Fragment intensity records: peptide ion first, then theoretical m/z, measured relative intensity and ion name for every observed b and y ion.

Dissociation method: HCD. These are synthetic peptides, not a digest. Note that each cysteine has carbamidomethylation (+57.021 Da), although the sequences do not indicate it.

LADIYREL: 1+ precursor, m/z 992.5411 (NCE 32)
{185.1284, 27}(b2) {300.1554, 405}(b3) {413.2395, 101}(b4) {417.2456, 41}(y3) {576.3028, 40}(b5)
{580.3090, 190}(y4) {693.3930, 1000}(y5) {732.4039, 212}(b6) {808.4199, 71}(y6) {861.4465, 114}(b7)
{879.4570, 678}(y7)

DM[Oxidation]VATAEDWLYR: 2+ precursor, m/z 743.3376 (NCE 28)
{175.1190, 59}(y1) {263.0696, 1000}(b2) {338.1823, 100}(y2) {362.1380, 530}(b3) {433.1751, 174}(b4)
{451.2664, 60}(y3) {527.2536, 9}(y8++) {534.2228, 48}(b5) {562.7722, 1}(y9++) {605.2599, 18}(b6)
{612.3064, 9}(y10++) {637.3456, 128}(y4) {685.8241, 2}(y11++) {752.3726, 104}(y5) {849.3295, 6}(b8)
{881.4152, 189}(y6) {952.4523, 276}(y7) {1053.5000, 519}(y8) {1124.5371, 519}(y9) {1148.4928, 5}(b10)
{1223.6055, 248}(y10) {1311.5562, 1}(b11)

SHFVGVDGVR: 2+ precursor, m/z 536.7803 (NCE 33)
{175.1190, 187}(y1) {225.0982, 1000}(b2) {274.1874, 7}(y2) {331.2088, 262}(y3) {372.1666, 436}(b3)
{446.2358, 30}(y4) {471.2350, 65}(b4) {493.2643, 159}(y9++) {528.2565, 67}(b5) {545.3042, 37}(y5)
{602.3256, 332}(y6) {627.3250, 30}(b6) {701.3940, 369}(y7) {742.3519, 18}(b7) {799.3734, 12}(b8)
{848.4625, 556}(y8)

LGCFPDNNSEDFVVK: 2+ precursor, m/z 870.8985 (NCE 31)
{147.1128, 85}(y1) {171.1128, 64}(b2) {246.1812, 129}(y2) {331.1435, 745}(b3) {345.2496, 60}(y3)
{478.2119, 40}(b4) {492.3181, 114}(y4) {607.3450, 63}(y5) {632.2962, 278}(y11++) {705.8304, 170}(y12++)
{736.3876, 36}(y6) {823.4196, 94}(y7) {937.4625, 77}(y8) {1051.5055, 113}(y9) {1166.5323, 104}(y10)
{1249.4790, 22}(b11) {1263.5852, 1000}(y11) {1410.6536, 92}(y12)

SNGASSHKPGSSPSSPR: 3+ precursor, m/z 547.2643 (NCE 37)
{175.1190, 21}(y1) {202.0822, 175}(b2) {259.1037, 149}(b3) {272.1479, 108}(y5++) {272.1717, 21}(y2)
{315.6639, 9}(y6++) {330.1408, 12}(b4) {359.2037, 33}(y3) {436.2170, 68}(y9++) {446.2358, 108}(y4)
{500.2645, 82}(y10++) {543.2885, 302}(y5) {568.7940, 35}(y11++) {612.3100, 40}(y12++) {630.3206, 69}(y6)
{641.2638, 8}(b7) {655.8260, 85}(y13++) {691.3445, 29}(y14++) {717.3526, 51}(y7) {719.8553, 130}(y15++)
{769.3588, 18}(b8) {774.3741, 103}(y8) {776.8768, 7}(y16++) {871.4268, 1000}(y9) {999.5218, 96}(y10)
{1097.4971, 3}(b12) {1136.5807, 9}(y11) {1223.6127, 3}(y12)

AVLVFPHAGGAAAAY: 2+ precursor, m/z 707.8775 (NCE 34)
{171.1128, 844}(b2) {182.0812, 1000}(y1) {253.1183, 459}(y2) {284.1969, 940}(b3) {324.1554, 24}(y3)
{383.2653, 185}(b4) {395.1925, 10}(y4) {466.2296, 5}(y5) {475.2664, 3}(b10++) {510.7849, 18}(b11++)
{530.3337, 26}(b5) {546.3035, 8}(b12++) {580.2725, 6}(y7) {627.3865, 6}(b6) {651.3097, 11}(y8)
{764.4454, 25}(b7) {788.3686, 80}(y9) {835.4825, 43}(b8) {885.4213, 120}(y10) {892.5040, 12}(b9)
{949.5254, 21}(b10) {1020.5625, 75}(b11) {1032.4897, 72}(y11) {1091.5996, 120}(b12) {1131.5582, 41}(y12)
{1162.6367, 103}(b13) {1233.6738, 36}(b14) {1244.6422, 29}(y13)

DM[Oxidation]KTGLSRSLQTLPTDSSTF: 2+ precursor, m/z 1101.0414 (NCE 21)
{492.2122, 21}(b4) {724.3823, 38}(b13++) {754.3254, 1000}(y7) {823.4326, 74}(b15++) {867.4094, 90}(y8)
{880.9460, 611}(b16++) {905.4509, 23}(b8) {924.4620, 125}(b17++) {967.9780, 137}(b18++) {968.4571, 144}(y9)
{970.0102, 63}(y18++) {1018.5019, 284}(b19++) {1043.5278, 608}(y19++) {1096.5157, 46}(y10) {1105.5670, 49}(b10)
{1233.6256, 50}(b11) {1334.6732, 43}(b12) {1447.7573, 300}(b13)

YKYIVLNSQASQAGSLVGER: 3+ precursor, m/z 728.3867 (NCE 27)
{175.1190, 65}(y1) {287.1714, 10}(y5++) {292.1656, 152}(b2) {304.1616, 26}(y2) {359.1981, 8}(y7++)
{361.1830, 277}(y3) {447.7578, 11}(b7++) {455.2289, 69}(b3) {458.7460, 27}(y9++) {460.2514, 212}(y4)
{491.2738, 21}(b8++) {502.2620, 27}(y10++) {537.7805, 17}(y11++) {555.3031, 34}(b9++) {568.3130, 124}(b4)
{573.3355, 125}(y5) {590.8217, 28}(b10++) {601.8098, 21}(y12++) {634.3377, 25}(b11++) {660.3675, 158}(y6)
{667.3813, 177}(b5) {698.3670, 41}(b12++) {717.3890, 1000}(y7) {733.8856, 40}(b13++) {758.8893, 25}(y15++)
{780.4655, 125}(b6) {788.4261, 784}(y8) {805.9123, 12}(b15++) {808.4235, 13}(y16++) {894.5084, 62}(b7)
{916.4847, 262}(y9) {946.4973, 12}(y18++) {981.5404, 40}(b8) {1003.5167, 349}(y10) {1074.5538, 227}(y11)
{1109.5990, 58}(b9) {1180.6361, 66}(b10) {1202.6124, 25}(y12) {1267.6681, 36}(b11) {1289.6444, 22}(y13)
{1395.7267, 10}(b12)